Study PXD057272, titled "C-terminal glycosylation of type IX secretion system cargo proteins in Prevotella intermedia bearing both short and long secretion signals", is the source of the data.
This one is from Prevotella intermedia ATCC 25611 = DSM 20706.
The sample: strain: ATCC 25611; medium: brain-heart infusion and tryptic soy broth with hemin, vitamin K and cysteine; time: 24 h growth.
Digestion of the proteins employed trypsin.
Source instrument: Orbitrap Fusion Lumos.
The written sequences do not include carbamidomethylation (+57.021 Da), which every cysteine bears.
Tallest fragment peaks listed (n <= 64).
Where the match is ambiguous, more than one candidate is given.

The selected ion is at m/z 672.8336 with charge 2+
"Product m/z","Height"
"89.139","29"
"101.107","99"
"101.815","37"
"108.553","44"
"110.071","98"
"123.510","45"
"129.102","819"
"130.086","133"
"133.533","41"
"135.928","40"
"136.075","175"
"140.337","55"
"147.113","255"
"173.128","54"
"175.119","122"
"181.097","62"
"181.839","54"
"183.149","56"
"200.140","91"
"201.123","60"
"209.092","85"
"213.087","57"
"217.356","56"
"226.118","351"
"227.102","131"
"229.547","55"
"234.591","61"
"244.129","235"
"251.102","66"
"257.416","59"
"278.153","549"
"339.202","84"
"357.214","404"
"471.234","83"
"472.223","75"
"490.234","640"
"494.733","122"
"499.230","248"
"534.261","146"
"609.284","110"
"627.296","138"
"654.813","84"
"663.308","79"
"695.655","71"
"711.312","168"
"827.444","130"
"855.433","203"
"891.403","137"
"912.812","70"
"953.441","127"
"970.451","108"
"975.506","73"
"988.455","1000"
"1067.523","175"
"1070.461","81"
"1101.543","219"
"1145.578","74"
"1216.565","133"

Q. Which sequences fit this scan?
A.
1. KDLPTYHPDMK: 0.99

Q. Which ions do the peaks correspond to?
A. {"101.107": "a1", "110.071": "immonium H", "129.102": "y1-H2O", "130.086": "y1-NH3", "136.075": "immonium Y", "147.113": "y1", "213.087": "internal PD", "226.118": "b2-H2O", "227.102": "b2-NH3", "244.129": "b2", "278.153": "y2", "339.202": "b3-H2O", "357.214": "b3", "472.223": "y4-H2O", "490.234": "y4", "494.733": "y8^2", "499.230": "internal PTYH", "534.261": "b9^2", "609.284": "y5-H2O", "627.296": "y5", "711.312": "internal PTYHPD", "827.444": "a7", "855.433": "b7", "891.403": "y7", "970.451": "y8-H2O", "988.455": "y8", "1067.523": "b9", "1101.543": "y9", "1216.565": "y10"}

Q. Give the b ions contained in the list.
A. b2, b3, b7 and b9.

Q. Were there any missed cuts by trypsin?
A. 1 skipped, after K1.